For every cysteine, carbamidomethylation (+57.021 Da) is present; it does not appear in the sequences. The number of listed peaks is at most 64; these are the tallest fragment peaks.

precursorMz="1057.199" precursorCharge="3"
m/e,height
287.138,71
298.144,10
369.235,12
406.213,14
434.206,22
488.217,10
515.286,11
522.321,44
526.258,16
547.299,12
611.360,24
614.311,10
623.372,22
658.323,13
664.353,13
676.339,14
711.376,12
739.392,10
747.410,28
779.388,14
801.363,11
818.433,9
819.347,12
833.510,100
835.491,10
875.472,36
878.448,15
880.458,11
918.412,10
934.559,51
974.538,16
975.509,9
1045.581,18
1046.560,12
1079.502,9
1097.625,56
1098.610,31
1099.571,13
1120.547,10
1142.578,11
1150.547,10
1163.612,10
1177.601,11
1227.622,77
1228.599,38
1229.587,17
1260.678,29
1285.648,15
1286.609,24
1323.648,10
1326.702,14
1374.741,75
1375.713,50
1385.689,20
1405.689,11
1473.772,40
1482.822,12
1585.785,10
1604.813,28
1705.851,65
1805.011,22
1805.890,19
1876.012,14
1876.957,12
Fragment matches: y4 (522.32), y5 +T (623.37), y7 +PI (833.51), y8 +T (934.56), y9 +Y (1097.63), y10 +Y (1260.68), y11 +N (1374.74), y12 +V (1473.77), y13 +M (1604.81), y16 +AVT (1876.01), b3 +SQA (287.14), b4 +F (434.21), b5 +L (547.30), b6 +E (676.34), b6-H2O (658.32), a4 (406.21)
Candidate peptides:
1) SQAFLEMASEEAAVTMVNYYTPITPHLR [99%]
Mods: none
Elemental formula: C141H217N35O44S2
Calculated mass: 3168.5260 Da
Intensity explained: 41%
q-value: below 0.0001
Protein: Polypyrimidine tract-binding protein 3 (PTBP3, O95758)
Protein positions: 95-122
Species: Homo sapiens
Measured neutral mass: 3168.575 Da

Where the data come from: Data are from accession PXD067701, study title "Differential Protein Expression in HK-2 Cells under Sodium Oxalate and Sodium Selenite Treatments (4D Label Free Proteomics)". Derived from Homo sapiens. Sample details: strain: HK-2; material: cells. Enzymatic digestion was performed using trypsin. The measurements used Q Exactive as the mass spectrometer and HCD for fragmentation.